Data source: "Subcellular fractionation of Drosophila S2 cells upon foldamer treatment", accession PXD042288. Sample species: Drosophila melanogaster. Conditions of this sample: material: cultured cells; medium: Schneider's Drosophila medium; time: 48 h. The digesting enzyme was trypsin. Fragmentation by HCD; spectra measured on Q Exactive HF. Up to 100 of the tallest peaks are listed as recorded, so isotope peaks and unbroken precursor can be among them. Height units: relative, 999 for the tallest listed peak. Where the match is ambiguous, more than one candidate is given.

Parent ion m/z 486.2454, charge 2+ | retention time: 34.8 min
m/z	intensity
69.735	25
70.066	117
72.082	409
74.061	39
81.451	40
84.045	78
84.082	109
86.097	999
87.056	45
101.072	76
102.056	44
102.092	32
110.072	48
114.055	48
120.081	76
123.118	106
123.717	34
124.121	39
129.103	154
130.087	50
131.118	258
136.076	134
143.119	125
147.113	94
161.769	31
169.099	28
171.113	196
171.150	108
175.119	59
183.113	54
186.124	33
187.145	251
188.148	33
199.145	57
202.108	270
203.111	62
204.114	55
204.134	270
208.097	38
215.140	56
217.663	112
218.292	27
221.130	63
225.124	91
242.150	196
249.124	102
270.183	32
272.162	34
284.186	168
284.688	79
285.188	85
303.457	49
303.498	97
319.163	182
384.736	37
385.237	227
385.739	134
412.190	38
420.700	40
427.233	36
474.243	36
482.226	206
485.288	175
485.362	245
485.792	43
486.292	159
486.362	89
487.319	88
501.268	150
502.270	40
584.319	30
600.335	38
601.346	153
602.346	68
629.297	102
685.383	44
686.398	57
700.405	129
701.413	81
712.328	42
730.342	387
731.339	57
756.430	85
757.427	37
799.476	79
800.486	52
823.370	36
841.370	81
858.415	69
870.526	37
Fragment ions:
m/z 147.113: y1 +K
m/z 204.134: y2 +G
m/z 319.163: y3 +D
m/z 482.226: y4 +Y
m/z 629.297: y5 +F
m/z 730.342: y6 +T
m/z 242.150: b2 +LQ
m/z 129.103: y1-H2O
m/z 130.087: y1-NH3
m/z 186.124: y2-H2O
m/z 712.328: y6-H2O
m/z 841.370: y7-NH3
m/z 420.700: y7-H2O(2+)
m/z 225.124: b2-NH3
m/z 412.190: internal TFY
m/z 74.061: imm T
m/z 84.045: imm Q-NH3
m/z 84.082: imm K-NH3
m/z 86.097: imm L/I
m/z 101.072: imm Q
m/z 120.081: imm F
m/z 136.076: imm Y
m/z 731.339: y6 M+1
Assignment: LQTFYDGK - 99%
Molecular formula: C45H66N10O14; Theoretical neutral mass: 970.4760 Da; Error: +0.3 ppm; Share of listed intensity explained: 37%; Bond coverage: 6 of 7; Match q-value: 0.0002; Observed mass: 970.476 Da